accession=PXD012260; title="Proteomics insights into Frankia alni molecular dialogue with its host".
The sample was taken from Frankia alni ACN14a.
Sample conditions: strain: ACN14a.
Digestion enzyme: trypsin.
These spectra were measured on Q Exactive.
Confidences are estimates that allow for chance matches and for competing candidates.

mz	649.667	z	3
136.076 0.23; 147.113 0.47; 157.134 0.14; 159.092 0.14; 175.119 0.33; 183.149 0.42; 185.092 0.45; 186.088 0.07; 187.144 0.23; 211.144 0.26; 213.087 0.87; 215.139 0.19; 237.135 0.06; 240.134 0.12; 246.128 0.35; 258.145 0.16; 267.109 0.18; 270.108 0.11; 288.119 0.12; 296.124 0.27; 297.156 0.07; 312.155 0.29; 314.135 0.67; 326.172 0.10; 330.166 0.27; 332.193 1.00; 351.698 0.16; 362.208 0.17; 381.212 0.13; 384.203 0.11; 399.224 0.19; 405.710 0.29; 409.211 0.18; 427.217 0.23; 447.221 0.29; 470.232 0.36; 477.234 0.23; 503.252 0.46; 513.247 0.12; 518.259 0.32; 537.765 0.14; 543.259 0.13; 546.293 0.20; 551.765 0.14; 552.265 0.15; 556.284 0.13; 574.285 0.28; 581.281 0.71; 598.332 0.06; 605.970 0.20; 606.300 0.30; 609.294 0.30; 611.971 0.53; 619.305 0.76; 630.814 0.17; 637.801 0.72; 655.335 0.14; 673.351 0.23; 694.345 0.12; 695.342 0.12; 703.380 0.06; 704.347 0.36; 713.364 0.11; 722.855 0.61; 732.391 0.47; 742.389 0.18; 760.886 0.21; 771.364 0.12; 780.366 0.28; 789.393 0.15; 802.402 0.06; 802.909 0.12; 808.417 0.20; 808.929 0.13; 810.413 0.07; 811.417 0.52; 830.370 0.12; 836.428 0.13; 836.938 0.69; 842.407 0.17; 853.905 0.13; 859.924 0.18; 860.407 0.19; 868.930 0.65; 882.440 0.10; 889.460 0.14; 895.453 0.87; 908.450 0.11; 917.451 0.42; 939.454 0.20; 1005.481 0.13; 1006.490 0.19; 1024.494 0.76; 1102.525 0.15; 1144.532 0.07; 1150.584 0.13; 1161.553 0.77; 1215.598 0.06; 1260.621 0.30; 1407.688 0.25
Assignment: LPDTIFVHEYLTADGQK
Est. probability: 0.99
Formula: C89H135N21O28 | Matched intensity: 66% | Bond coverage: 15 of 16 | Source protein: methionine--tRNA ligase (metG, Q0RS10) | Protein positions: 285-301 | Organism: Frankia alni | Measured neutral mass: 1945.979 Da | Residues whose order the peaks leave open: G15-Q16
Annotated peaks:
147.113,y1
332.193,y3
447.221,y4
518.259,y5
619.305,y6
732.391,y7
895.453,y8
1024.494,y9
1161.553,y10
581.281,y10^2
1260.621,y11
630.814,y11^2
1407.688,y12
704.347,y12^2
760.886,y13^2
811.417,y14^2
868.930,y15^2
917.451,y16^2
611.971,y16^3
211.144,b2
326.172,b3
427.217,b4
1215.598,b10
258.145,y2-NH3
1006.490,y9-H2O
1144.532,y10-NH3
695.342,y12-H2O^2
802.402,y14-H2O^2
802.909,y14-NH3^2
859.924,y15-H2O^2
860.407,y15-NH3^2
908.450,y16-H2O^2
409.211,b4-H2O
183.149,a2
399.224,a4
185.092,internal PD-CO
186.088,internal GQ
187.144,internal TI-CO
213.087,internal PD
215.139,internal TI
237.135,internal VH
267.109,internal HE
270.108,internal TAD-H2O
288.119,internal TAD
296.124,internal PDT-H2O
312.155,internal DTI-H2O
314.135,internal PDT
330.166,internal DTI
362.208,internal TIF
384.203,internal FVH
477.234,internal DTIF
513.247,internal FVHE
543.259,internal HEYL
574.285,internal PDTIF
673.351,internal PDTIFV
136.076,imm. Y